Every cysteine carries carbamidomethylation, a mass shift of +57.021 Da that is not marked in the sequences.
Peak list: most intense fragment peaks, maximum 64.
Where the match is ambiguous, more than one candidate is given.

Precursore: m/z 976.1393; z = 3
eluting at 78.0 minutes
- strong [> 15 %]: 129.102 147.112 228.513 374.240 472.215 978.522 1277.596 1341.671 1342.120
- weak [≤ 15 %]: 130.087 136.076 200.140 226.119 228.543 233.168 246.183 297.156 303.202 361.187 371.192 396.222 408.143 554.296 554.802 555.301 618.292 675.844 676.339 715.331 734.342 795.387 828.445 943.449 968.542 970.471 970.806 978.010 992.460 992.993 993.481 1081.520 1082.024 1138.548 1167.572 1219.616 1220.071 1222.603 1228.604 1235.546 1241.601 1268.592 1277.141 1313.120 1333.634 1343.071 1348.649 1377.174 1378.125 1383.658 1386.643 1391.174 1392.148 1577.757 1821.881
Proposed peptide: RAEDGSVIDYELIDQDARDLYDAGVK [confident, 99%]
Monoisotopic mass: 2925.3992 Da
Precursor mass error: -1.1 ppm
Share of listed intensity explained: 33%
Backbone bonds with an ion: 13 of 25
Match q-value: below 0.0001
Protein: Annexin A2 (ANXA2, P07355)
Precursor neutral mass: 2925.396 Da
Residues the ladder does not order: R1-D4, G5-V7, I8-D9, Y10-E11, I13-D14, A17-D19, L20-D22
Peak assignments: y4 = 374.240, y1 = 147.112, b4 = 472.215, y1-H2O = 129.102, b9 = 943.449, imm Y = 136.076, y1-NH3 = 130.087, prec-NH3+++ M+1 = 970.806, y3 = 303.202, b19++ M+1 = 1082.024, b11 = 1235.546, y2 = 246.183, y12++ = 675.844, y10++ M+2 = 555.301, y10++ M+1 = 554.802, b12 = 1348.649, y10++ = 554.296, prec-NH3+++ = 970.471, b22-NH3++ = 1268.592, y12-NH3 = 1333.634, b7 = 715.331, internal-DYE = 408.143, y11 = 1222.603, b19++ = 1081.520, b11++ = 618.292

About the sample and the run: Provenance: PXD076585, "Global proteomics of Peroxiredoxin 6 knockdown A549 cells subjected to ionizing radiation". The biological source of the sample is Homo sapiens. The study asks which proteome changes make Peroxiredoxin 6 (PRDX6) knockdown A549 lung cancer cells more sensitive to ionizing-radiation-induced cell death. Cells were given PRDX6 knockdown, 4 Gy ionizing radiation, or both, and profiled by global proteomics. Recorded for this sample: strain: A549; material: cells. Protease: trypsin. Precursors were fragmented using HCD; instrument: Orbitrap Exploris 480.